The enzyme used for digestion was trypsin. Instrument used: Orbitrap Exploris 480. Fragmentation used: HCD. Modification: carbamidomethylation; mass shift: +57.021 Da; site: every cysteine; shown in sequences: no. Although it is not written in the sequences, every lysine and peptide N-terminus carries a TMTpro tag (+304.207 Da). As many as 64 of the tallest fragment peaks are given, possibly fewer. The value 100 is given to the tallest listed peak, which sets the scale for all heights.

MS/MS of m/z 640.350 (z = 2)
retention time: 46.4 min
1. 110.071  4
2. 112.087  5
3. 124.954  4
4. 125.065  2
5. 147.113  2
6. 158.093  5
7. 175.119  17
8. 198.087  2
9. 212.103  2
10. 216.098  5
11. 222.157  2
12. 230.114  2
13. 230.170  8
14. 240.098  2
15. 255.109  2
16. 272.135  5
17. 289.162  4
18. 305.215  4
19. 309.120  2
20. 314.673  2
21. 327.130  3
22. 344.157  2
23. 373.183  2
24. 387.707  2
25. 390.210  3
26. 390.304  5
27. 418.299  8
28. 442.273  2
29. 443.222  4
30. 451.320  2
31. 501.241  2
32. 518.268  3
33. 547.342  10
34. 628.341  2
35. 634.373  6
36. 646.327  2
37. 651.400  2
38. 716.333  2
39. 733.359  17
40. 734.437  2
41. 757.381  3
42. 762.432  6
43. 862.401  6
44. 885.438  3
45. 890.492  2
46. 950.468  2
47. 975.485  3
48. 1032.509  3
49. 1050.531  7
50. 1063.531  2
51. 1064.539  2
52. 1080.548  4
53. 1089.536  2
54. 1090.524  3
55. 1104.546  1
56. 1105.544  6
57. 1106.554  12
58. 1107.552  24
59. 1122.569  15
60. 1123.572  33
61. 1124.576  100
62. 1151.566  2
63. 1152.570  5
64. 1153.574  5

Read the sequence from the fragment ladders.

With a charge of 2+, the precursor at m/z 640.350 amounts to 1278.685 Da as a neutral molecule.

y series from the C-terminal end, starting value H2O + H+ (19.018):
y1 175.119: +156.101 = R
y2 289.162: +114.043 = N
y3 390.210: +101.048 = T
y4 518.268: +128.058 = Q
y5 646.327: +128.059 = Q
y6 733.359: +87.032 = S
y7 862.401: +129.042 = E
The last y ion falls 417.29 short of MH+, which corresponds to L/I with the terminal +304.21

b series from the N-terminal end, starting value H+ (1.007):
b1 418.299: +417.292 = L/I with the terminal +304.21
b2 547.342: +129.043 = E
b3 634.373: +87.031 = S
b4 762.432: +128.059 = Q
b5 890.492: +128.060 = Q
Taking water and the last b ion from MH+ leaves 371.19 = residues not identified by this step

The match is the peptide LESQQTNR. Its calculated mass is 1278.685 Da. The ladders do not distinguish L from I.

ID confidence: confident
Assigned peaks:
- y6, 733.359
- y1, 175.119
- b2, 547.342
- b1, 418.299
- b3, 634.373
- b4, 762.432
- y7, 862.401
- y2-NH3, 272.135
- y1-NH3, 158.093
- imm(R-NH3), 112.087
- a1, 390.304
- cleaved tag, 305.215
- y2, 289.162
- y4, 518.268
- y3, 390.210
- internal SQQ, 344.157
- b5, 890.492
- y5, 646.327
- y4-NH3, 501.241
- a4, 734.437
- y3-NH3, 373.183
- y6-NH3, 716.333